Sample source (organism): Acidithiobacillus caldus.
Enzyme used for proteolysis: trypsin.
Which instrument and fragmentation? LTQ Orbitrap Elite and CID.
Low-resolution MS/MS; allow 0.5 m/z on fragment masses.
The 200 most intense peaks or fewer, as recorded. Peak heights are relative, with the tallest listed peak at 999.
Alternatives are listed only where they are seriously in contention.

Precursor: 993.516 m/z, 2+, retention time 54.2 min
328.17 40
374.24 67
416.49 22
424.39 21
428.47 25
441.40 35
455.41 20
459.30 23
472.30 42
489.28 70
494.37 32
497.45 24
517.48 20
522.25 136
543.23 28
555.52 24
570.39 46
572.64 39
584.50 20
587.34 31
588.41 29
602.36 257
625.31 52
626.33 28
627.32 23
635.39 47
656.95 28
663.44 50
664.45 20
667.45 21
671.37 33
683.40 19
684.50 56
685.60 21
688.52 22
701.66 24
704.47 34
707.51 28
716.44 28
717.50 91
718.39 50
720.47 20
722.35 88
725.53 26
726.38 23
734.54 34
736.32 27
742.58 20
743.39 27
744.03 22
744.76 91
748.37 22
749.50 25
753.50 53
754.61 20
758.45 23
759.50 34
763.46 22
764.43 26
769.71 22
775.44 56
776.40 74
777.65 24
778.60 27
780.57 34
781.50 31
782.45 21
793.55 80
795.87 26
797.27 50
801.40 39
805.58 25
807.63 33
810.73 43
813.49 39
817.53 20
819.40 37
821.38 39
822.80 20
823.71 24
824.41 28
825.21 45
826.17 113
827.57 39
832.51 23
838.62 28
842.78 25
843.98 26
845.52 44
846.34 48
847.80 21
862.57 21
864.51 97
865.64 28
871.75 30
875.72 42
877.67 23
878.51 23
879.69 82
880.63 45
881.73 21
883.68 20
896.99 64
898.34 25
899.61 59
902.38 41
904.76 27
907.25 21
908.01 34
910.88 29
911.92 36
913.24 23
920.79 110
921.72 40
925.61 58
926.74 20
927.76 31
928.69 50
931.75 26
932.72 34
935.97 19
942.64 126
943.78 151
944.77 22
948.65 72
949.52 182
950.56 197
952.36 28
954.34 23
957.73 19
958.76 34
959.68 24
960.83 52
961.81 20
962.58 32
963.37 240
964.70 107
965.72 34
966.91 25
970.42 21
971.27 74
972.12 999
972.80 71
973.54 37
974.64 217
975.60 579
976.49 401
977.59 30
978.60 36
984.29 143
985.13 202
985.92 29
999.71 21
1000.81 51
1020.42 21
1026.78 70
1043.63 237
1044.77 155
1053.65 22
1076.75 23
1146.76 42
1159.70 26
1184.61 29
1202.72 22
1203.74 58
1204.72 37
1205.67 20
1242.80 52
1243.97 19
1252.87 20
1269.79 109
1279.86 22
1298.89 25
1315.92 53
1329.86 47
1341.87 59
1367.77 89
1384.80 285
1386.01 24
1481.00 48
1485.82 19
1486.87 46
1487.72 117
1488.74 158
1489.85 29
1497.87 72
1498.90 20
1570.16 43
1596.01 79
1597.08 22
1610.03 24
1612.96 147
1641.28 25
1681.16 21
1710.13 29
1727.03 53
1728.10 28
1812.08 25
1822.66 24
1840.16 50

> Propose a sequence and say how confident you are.
[+43.0058]-TNSLLVRDTPEDIDNIK (strong)

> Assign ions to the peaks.
1384.80 b12; 602.36 y5; 1043.63 b9; 943.78 y8; 1612.96 b14; 942.64 b8; 920.79 b16(2+); 1269.79 b11; 717.50 y6; 1367.77 b12-NH3; 1497.87 b13; 1727.03 b15; 718.39 y6 isotope; 328.17 b3-H2O; 827.57 b7; 441.40 b4-H2O; 1159.70 y10; 459.30 b4; 944.77 y8 isotope; 584.50 y5-H2O; 1498.90 b13 isotope

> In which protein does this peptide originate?
Fimbrial protein (BAE30_09295, A0A1E7YUJ3), residues 285 to 301.

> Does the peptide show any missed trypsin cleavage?
It contains 1, located after R7.

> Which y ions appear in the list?
y5, y6, y8 and y10.

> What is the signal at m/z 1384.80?
What appears at m/z 1384.80 is b12, namely the first 12 residues (TNSLLVRDTPED), charge 1+.